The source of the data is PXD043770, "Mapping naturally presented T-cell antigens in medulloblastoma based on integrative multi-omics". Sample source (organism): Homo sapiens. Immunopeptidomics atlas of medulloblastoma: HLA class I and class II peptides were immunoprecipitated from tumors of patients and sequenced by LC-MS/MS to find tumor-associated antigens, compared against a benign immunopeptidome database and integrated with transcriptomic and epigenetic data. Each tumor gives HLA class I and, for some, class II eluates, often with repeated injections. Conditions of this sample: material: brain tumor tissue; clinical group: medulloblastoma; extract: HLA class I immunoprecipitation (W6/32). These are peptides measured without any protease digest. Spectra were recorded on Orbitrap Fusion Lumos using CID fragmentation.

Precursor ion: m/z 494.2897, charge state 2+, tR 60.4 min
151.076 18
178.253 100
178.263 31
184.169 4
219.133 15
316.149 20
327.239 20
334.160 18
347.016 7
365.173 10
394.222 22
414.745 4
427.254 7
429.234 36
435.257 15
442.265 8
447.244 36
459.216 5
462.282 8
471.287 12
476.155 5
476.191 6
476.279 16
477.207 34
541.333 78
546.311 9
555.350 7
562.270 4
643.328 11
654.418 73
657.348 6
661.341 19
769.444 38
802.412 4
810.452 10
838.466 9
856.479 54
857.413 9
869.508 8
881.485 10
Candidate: KVVDVLDSI (firm)
Modified residues: none
Monoisotopic mass: 986.5648 Da
Error: +0.0 ppm
Source protein: Carbonic anhydrase 2 (CA2, P00918)
Protein's organism: Homo sapiens
Residues whose order the peaks leave open: K1-V3
Annotated peaks:
ion	m/z
y2	219.133
y3	334.160
y4	447.244
y5	546.311
y6	661.341
b3	327.239
b4	442.265
b5	541.333
b6	654.418
b7	769.444
b8	856.479
y3-H2O	316.149
y4-H2O	429.234
y6-H2O	643.328
b8-H2O	838.466
internal-VDVL	427.254